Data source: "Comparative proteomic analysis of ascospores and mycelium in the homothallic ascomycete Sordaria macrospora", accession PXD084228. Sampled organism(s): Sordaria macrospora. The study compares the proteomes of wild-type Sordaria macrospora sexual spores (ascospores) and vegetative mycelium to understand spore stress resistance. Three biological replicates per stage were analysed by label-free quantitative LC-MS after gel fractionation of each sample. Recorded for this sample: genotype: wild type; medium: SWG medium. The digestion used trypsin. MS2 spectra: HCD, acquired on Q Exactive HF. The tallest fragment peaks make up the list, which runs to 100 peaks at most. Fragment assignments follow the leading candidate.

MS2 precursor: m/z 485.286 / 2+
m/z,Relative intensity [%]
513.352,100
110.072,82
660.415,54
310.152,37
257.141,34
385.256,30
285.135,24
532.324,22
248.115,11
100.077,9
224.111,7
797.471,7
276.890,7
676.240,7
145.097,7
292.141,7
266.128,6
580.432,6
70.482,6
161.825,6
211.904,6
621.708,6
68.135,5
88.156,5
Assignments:
- y4, 513.352
- y5, 660.415
- y6, 797.471
- b3, 310.152
- b3-H2O, 292.141
- a2, 145.097
- internal HF-CO, 257.141
- internal HF, 285.135
- immonium H, 110.072
ID: ATHFPLRK 0.90
Mods: none | Chemical formula: C45H72N14O10 | Explained intensity: 72% | Backbone bonds with an ion: 3 of 7 | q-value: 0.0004 | Protein: 60S ribosomal protein L35 (SMACR_04365, A0A8S9A0P2)